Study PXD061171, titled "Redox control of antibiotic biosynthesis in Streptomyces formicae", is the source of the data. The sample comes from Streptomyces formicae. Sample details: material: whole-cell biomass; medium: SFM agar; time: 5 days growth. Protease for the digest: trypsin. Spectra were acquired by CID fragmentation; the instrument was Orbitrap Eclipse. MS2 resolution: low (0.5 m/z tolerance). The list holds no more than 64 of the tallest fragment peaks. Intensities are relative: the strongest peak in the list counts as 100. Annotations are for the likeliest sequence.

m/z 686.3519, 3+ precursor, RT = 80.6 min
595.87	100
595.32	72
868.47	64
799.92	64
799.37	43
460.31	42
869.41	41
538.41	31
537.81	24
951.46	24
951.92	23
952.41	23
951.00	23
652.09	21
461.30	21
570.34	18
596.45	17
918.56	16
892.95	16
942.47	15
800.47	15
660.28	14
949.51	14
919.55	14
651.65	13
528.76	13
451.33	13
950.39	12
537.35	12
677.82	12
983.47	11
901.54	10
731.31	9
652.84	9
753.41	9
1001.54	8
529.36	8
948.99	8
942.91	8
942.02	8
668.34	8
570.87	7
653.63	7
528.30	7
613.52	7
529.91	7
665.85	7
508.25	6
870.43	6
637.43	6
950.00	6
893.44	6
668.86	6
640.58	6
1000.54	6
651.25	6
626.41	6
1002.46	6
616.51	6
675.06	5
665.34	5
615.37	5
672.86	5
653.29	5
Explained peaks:
y3 +WVR	460.31
y7	918.56
y8++ +R	537.81
y9++ +D	595.32
b4	753.41
b5 +D	868.47
b6 +D	983.47
b7++ +R	570.34
b9++ +PV	668.34
b13++	942.47
b11++ or y12++	799.37
b5 13C	869.41
Rank 1: [TMTpro]-GVYEDDRPVFDWVR
Estimated confidence: 99%
Chemical formula: C88[13C]7H138N22[15N]2O27 | Calculated monoisotopic mass: 2056.0339 Da | Explained intensity: 34% | Cleavages seen: 7 of 13 | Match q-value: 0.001 | Protein: Deoxyguanosinetriphosphate triphosphohydrolase-like protein (KY5_2527c, A0A291Q7R7) | Taxon: Streptomyces formicae